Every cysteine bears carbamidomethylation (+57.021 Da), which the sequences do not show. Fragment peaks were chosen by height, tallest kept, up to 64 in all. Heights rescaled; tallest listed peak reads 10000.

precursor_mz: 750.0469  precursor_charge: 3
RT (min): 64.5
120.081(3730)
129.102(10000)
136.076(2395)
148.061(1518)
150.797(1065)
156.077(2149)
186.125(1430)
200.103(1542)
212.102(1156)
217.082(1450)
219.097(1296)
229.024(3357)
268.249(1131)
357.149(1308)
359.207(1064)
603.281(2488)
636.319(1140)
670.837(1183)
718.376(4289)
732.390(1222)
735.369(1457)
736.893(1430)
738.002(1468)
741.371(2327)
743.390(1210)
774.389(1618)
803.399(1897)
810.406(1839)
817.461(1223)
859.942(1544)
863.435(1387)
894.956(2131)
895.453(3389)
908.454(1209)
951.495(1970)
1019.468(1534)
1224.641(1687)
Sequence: KKSTDHPKYSDM[+15.9949]IVAAIQAE (probable, 90%)
PTMs: oxidation on M12
Molecular formula: C97H158N26O33S
Error: -0.7 ppm
Matched intensity: 33%
Bonds covered: 6 of 19
Protein match: Histone H1.0 (H1-0, P07305)
Protein positions: 20-39
Species: Homo sapiens
Measured neutral mass: 2247.119 Da
Explained peaks: 148.06 -> y1, 219.10 -> y2, 129.10 -> b2 2+, 774.39 -> b13 2+, 894.96 -> b16 2+, 951.50 -> b17 2+, 136.08 -> immonium Y, 895.45 -> b16 2+ iso1

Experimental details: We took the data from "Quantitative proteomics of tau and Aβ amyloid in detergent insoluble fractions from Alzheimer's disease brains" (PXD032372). Sampled organism(s): Homo sapiens. Conditions of this sample: material: frontal cortex; clinical group: Alzheimer's disease. Enzyme used for proteolysis: Lys-N. The mass spectrometer used was Orbitrap Eclipse, with HCD as the fragmentation method.